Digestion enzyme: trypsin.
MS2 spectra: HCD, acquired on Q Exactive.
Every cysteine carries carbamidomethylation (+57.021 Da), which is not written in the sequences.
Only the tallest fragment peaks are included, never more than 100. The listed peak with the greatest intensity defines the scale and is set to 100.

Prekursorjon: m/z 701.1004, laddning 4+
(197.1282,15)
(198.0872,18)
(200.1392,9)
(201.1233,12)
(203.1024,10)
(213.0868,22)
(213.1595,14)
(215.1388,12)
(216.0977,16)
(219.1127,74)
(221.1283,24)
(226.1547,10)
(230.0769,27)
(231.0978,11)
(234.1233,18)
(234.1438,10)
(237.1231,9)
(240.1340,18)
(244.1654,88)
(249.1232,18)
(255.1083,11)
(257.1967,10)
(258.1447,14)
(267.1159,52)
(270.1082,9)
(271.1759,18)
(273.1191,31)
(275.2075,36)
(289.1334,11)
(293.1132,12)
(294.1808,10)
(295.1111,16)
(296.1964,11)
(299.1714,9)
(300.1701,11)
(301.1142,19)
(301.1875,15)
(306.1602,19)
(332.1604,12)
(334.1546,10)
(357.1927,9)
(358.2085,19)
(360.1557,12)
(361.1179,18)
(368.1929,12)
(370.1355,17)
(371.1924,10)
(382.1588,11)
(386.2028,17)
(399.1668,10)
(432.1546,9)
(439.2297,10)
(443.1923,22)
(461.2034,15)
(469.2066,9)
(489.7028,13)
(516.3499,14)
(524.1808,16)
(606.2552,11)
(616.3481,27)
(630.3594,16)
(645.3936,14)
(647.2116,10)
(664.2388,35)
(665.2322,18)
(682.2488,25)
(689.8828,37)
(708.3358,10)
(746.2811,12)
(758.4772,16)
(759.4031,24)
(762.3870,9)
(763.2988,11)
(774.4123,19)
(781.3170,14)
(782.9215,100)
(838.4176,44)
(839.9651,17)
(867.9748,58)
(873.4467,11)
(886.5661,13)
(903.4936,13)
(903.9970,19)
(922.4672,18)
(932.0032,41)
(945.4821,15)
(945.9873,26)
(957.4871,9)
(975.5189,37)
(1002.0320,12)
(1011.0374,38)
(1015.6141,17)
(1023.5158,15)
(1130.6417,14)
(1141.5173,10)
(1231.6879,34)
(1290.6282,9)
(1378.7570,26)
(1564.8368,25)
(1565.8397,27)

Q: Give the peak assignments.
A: 782.92 y12++ | 867.97 y14++ | 267.12 a2 | 932.00 y16++ | 1011.04 y18++ | 689.88 y11++ | 975.52 y17++ | 275.21 y2 | 664.24 b6-H2O | 1231.69 y10 | 273.12 SGAG internal | 230.08 ND internal | 1565.84 y12 13C | 616.35 y10++ | 1378.76 y11 | 682.25 b6 | 1564.84 y12 | 221.13 FT-CO internal | 301.11 NDA internal | 306.16 WF-CO internal | 904.00 y15++ 13C | 774.41 y12-NH3++ | 198.09 ASG-H2O internal | 249.12 FT internal | 361.12 MND internal | 240.13 EK-H2O internal | 1015.61 y8 | 758.48 y6 | 524.18 b4 | 295.11 b2 | 216.10 ASG internal | 781.32 b7 | 516.35 y4 | 258.14 EK internal | 645.39 y5 | 1130.64 y9 | 903.49 y15++ | 886.57 y7 | 1002.03 y18-H2O++ | 296.20 y7+++ | 300.17 IW internal | 371.19 LEQ internal | 257.20 y2-H2O | 334.15 WF internal | 357.19 GIW internal | 299.17 GAGI internal | 432.15 MNDA internal

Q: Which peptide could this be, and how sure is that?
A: YMNDASVASGAGIWFTDEKLEQIKK (99%)

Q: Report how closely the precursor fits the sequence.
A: Compared with the calculated m/z (701.1008), the error amounts to -0.6 ppm.

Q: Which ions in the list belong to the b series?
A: b2, b4, b6 and b7.

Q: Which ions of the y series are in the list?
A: y2, y4, y5, y6, y7, y8, y9, y10, y11, y12, y14, y15, y16, y17 and y18.